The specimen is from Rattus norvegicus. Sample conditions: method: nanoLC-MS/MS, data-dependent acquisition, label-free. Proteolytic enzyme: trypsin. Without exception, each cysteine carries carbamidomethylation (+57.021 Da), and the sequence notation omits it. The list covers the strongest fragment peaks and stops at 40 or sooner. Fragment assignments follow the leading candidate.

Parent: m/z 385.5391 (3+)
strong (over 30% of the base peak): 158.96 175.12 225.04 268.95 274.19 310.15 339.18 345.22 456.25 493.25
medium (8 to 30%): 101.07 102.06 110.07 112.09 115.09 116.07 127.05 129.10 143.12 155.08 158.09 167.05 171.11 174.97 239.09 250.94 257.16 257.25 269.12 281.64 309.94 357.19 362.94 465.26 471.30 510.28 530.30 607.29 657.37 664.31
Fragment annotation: 101.07 [Imm-Q], 102.06 [a1+], 112.09 [Imm-R-NH3], 143.12 [int. AV-CO], 155.08 [int. PG], 158.09 [y1-NH3+], 171.11 [int. AV], 175.12 [y1+], 257.16 [y2-NH3+], 269.12 [int. PGN], 274.19 [y2+], 339.18 [b3-H2O+], 345.22 [y3+], 357.19 [b3+], 456.25 [y4-NH3+], 493.25 [b5-H2O+], 530.30 [y5+], 607.29 [b6-H2O+], 664.31 [b7-H2O+]
Possible sequences: {"EARPGNGQAVR": 0.99}
Modifications: none; Elemental formula: C46H79N19O16; Error: +0.2 ppm; Explained intensity: 55%; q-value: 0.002; Source protein: Putative protein-lysine deacylase ABHD14B (Abhd14b, Q6DGG1); Neutral mass: 1153.595 Da